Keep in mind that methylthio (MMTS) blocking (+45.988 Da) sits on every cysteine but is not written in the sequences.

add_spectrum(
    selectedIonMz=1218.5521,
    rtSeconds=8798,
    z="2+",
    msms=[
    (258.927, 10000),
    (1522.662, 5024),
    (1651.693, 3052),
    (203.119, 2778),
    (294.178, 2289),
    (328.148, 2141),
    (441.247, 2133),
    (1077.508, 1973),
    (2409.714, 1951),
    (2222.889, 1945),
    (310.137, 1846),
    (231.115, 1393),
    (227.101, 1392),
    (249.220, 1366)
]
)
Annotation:
- y2, 294.178
- y3, 441.247
- y9, 1077.508
- y13, 1522.662
- y14, 1651.693
- b2, 231.115
- a2, 203.119
- int. PE, 227.101
- int. PET-H2O, 310.137
- int. PET, 328.148
Best match: MVNPETLENDSEGYESSIFFK
ID confidence: 0.90
PTMs: none; Error: +2.4 ppm; Share of listed intensity explained: 61%; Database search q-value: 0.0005; Protein's organism: Saccharomyces cerevisiae

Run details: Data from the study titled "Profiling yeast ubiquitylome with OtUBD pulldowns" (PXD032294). In terms of species, the sample is from Saccharomyces cerevisiae. Conditions of this sample: material: whole cell lysate, affinity pulldown eluate; medium: YPD; time: mid-exponential phase. Digestion enzyme: trypsin. The data come from Q Exactive.